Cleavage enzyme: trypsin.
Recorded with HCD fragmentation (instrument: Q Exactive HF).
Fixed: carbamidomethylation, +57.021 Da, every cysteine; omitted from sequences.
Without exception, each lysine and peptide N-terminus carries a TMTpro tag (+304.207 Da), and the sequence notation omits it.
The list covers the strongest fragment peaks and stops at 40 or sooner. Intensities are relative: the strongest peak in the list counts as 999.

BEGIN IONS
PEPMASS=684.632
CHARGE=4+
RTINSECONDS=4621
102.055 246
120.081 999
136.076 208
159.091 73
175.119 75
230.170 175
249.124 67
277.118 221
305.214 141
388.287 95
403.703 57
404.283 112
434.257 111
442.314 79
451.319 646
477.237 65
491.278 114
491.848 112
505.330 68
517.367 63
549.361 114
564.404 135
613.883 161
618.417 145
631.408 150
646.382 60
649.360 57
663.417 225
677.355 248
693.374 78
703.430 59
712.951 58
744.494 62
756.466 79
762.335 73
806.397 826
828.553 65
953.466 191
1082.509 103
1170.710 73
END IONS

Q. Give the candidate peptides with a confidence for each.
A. EGWEFEAASVVEDVKK (99%)

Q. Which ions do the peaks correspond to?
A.
  102.06 imm. E
  120.08 imm. F
  159.09 imm. W
  249.12 internal EF-CO
  277.12 internal EF
  305.21 intact tag
  434.26 b1
  442.31 y2++
  451.32 y1
  491.28 b2
  491.85 y3++
  549.36 y4++
  613.88 y5++
  649.36 a3
  663.42 y6++
  677.36 b3
  712.95 y7++
  756.47 y8++
  806.40 b4
  953.47 b5
  1082.51 b6

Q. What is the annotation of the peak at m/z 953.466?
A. The signal at m/z 953.466 is annotated b5: the first 5 residues (EGWEF), charge 1+.